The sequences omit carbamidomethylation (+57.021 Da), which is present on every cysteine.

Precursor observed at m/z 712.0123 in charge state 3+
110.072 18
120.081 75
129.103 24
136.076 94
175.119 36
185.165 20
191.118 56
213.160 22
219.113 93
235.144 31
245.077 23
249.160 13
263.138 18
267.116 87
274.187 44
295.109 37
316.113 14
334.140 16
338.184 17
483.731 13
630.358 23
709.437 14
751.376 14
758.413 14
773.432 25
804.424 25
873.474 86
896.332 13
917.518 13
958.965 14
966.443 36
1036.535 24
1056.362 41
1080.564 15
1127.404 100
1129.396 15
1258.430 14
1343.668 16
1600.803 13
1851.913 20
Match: AFDEAVASHSTM(+15.99)LQLQDVR
Confidence in the match: 99%
Calculated monoisotopic mass: 2133.0161 Da | Mass error: -0.5 ppm | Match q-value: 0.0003 | Protein match: Serine/threonine-protein phosphatase (Tb05.45E22.710, Q57Z11) | Residues the ladder does not order: A1-F2, E4-A5, A7-S8, H9-L13, L15-D17
Ions assigned:
  110.072 imm H
  120.081 imm F
  175.119 y(1)
  191.118 a(2)
  219.113 b(2)
  274.187 y(2)
  316.113 internal-DEA
  334.140 b(3)
  630.358 y(5)
  751.376 y(13)^2
  758.413 y(6)
  1343.668 y(11)
  1600.803 y(14)
  1851.913 y(17)-CH4SO

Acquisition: Organism: Trypanosoma brucei. The proteins underwent trypsin digestion. Run on Q Exactive. Fragment m/z values are singly charged equivalents where a charge could be assigned, and as recorded otherwise.